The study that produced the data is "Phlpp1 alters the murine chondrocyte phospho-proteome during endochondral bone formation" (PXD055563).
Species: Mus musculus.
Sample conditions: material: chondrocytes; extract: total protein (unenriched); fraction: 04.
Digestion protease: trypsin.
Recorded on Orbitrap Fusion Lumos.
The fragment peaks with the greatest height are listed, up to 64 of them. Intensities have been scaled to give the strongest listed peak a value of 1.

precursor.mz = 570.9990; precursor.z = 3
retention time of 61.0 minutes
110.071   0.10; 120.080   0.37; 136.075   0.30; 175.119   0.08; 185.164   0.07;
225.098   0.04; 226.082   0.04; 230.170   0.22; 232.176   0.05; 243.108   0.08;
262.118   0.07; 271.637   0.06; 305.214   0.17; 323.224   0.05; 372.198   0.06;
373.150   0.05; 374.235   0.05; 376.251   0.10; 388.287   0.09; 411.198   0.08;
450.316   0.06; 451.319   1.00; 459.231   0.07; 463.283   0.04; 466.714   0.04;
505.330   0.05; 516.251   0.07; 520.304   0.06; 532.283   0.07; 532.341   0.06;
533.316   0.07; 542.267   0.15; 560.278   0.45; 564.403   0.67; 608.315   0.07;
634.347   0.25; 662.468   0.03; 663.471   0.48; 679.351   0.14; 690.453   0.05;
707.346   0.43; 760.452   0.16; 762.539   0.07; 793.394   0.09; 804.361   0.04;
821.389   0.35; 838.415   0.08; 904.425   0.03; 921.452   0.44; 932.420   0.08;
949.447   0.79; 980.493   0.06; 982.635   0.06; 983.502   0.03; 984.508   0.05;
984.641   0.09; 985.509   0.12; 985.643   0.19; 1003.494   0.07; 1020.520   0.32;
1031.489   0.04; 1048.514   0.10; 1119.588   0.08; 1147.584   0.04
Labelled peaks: y1 +K(tmtpro) = 451.319, y2 +L = 564.403, y3 +V = 663.471, y4 +V = 762.539, b3 +RTN = 372.198, b4 +S = 459.231, b5 +T = 560.278, b6 +F = 707.346, b7 +N = 821.389, b7++ = 411.198, b8 +Q = 949.447, b9 +V = 1048.514, b10 +V = 1147.584, b5-H2O = 542.267, b5-H2O++ = 271.637, b7-NH3 = 804.361, b8-NH3 = 932.420, b8-NH3++ = 466.714, b9-NH3 = 1031.489, b9-NH3++ = 516.251, a5 = 532.283, a6 = 679.351, a7 = 793.394, a8 = 921.452, a9 = 1020.520, a10 = 1119.588, internal NQ = 243.108, internal FN = 262.118, immonium F = 120.080, tag ion = 305.214
Shortlist:
* RTNSTFNQVVLK(tmtpro) (almost certain)
Modifications: a TMTpro tag on K12
Mass error: +0.2 ppm
Matched intensity: 70%
Cleavages seen: 9 of 11
Source protein: Large ribosomal subunit protein eL18 (Rpl18, P35980)
Precursor neutral mass: 1709.975 Da
Order taken from the database: R1-N3